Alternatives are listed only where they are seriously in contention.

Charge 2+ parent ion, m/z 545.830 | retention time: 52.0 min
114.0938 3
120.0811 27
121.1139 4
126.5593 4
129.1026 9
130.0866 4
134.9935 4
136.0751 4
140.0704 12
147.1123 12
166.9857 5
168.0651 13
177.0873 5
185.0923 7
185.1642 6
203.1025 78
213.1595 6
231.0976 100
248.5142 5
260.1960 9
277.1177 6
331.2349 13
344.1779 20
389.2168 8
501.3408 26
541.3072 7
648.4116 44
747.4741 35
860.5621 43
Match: TELVFGLALK, probability 0.99
Monoisotopic mass: 1089.6434 Da | Explained intensity: 85% | Bonds covered: 7 of 9 | From protein: Melanoma-associated antigen B4 (MAGEB4, O15481) | Protein positions: 158-167 | Protein's organism: Homo sapiens | Precursor neutral mass: 1089.645 Da
Fragment ions: y1 147.1123; y2 260.1960; y3 331.2349; y5 501.3408; y6 648.4116; y7 747.4741; y8 860.5621; b2 231.0976; b3 344.1779; y1-H2O 129.1026; y1-NH3 130.0866; a2 203.1025; LV-CO internal 185.1642; LV internal 213.1595; FGLA internal 389.2168; F immonium 120.0811

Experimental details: The biological material was derived from Homo sapiens. The digesting enzyme was trypsin. Which fragmentation method? HCD.